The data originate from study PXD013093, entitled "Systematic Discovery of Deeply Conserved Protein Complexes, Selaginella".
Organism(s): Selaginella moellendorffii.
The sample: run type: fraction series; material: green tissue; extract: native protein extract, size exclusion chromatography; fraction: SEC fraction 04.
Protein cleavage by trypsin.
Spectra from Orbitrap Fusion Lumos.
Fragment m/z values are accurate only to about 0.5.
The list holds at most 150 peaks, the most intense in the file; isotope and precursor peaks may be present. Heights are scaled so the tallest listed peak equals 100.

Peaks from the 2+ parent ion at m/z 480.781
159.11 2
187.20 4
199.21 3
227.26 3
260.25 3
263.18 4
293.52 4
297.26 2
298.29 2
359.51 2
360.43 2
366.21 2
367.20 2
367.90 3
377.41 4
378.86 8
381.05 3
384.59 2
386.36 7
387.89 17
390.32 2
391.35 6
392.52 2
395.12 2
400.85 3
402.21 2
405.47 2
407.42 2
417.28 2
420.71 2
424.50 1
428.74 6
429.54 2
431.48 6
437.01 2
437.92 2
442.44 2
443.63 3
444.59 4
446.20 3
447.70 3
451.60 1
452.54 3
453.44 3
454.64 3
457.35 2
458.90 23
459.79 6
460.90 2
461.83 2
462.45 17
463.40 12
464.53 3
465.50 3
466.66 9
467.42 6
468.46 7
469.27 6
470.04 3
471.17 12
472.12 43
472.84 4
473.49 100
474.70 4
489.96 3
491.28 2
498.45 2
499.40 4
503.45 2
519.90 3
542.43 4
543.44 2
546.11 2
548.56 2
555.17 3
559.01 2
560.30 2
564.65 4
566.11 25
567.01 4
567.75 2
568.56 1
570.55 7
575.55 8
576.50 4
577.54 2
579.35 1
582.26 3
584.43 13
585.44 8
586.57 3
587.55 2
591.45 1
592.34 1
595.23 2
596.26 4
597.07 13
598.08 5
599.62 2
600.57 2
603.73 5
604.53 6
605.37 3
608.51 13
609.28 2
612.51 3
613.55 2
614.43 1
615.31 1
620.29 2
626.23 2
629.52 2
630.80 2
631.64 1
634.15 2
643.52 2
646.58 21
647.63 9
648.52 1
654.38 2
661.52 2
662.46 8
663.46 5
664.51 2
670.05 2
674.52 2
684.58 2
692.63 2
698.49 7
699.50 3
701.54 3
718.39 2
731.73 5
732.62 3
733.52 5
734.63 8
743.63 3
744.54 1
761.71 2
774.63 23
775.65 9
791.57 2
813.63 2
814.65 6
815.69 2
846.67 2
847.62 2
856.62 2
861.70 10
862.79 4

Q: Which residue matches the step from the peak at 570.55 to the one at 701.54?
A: A residue mass of 131.04, that of methionine (M), matches the observed gap of 130.99.

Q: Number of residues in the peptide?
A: 9 amino acid residues.

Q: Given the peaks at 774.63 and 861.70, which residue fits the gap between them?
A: Measured gap 87.07 versus residue mass 87.03: a match to serine (S).

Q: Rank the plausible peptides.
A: VSQALAMLK (confidence 0.99)

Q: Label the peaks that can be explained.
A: 187.20 [b2+]; 260.25 [y2+]; 298.29 [b3-NH3+]; 386.36 [b4+]; 387.89 [y7++]; 391.35 [y3+]; 392.52 [y3+ M+1]; 462.45 [y4+]; 472.12 [precursor-H2O++]; 499.40 [b5+]; 570.55 [b6+]; 575.55 [y5+]; 646.58 [y6+]; 647.63 [y6+ M+1]; 701.54 [b7+]; 774.63 [y7+]; 775.65 [y7+ M+1]; 814.65 [b8+]; 815.69 [b8+ M+1]; 861.70 [y8+]; 862.79 [y8+ M+1]

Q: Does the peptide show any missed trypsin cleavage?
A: No missed sites.

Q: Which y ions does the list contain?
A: y2, y3, y4, y5, y6, y7 and y8.

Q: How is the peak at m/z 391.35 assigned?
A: m/z 391.35: y3+, the last 3 residues (MLK), charge 1+.

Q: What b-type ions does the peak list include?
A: b2, b4, b5, b6, b7 and b8.